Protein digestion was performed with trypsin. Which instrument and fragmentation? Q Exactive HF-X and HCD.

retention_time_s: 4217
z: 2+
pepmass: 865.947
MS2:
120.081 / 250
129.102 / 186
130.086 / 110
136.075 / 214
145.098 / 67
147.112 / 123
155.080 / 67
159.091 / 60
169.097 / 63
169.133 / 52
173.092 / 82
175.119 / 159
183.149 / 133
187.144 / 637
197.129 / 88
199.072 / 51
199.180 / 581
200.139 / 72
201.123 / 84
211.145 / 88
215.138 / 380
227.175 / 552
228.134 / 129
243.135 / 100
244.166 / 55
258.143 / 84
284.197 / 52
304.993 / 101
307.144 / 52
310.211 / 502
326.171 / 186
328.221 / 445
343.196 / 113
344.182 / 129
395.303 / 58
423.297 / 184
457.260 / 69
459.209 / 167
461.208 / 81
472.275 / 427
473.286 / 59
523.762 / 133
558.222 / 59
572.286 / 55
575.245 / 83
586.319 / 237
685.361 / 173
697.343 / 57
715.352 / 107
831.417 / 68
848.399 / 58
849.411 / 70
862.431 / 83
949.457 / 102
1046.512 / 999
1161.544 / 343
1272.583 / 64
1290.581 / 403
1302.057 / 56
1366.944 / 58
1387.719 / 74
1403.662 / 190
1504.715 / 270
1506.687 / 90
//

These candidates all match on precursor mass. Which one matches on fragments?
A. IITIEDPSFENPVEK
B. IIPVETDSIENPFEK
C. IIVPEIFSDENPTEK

A; IITIEDPSFENPVEK. Series b and y, matched ions: 14 for A, 4 for B and 4 for C.

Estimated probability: 99%
Marked peaks:
y9: 1046.512
int(IT-CO): 187.144
a2: 199.180
b2: 227.175
b3-H2O: 310.211
b3: 328.221
y4: 472.275
y11: 1290.581
int(IT): 215.138
y10: 1161.544
y13: 1504.715
imm(F): 120.081
y5: 586.319
y12: 1403.662
y1-H2O: 129.102
int(PVE): 326.171
b4-H2O: 423.297
int(TIED): 459.209
y9++: 523.762
int(TIE): 344.182
y1: 147.112
y1-NH3: 130.086
y6: 715.352
y8: 949.457
int(IE): 243.135
int(PV): 197.129
y2-H2O: 258.143
int(PSFEN): 575.245
y7: 862.431
y11-H2O: 1272.583
y6-H2O: 697.343
int(PV-CO): 169.133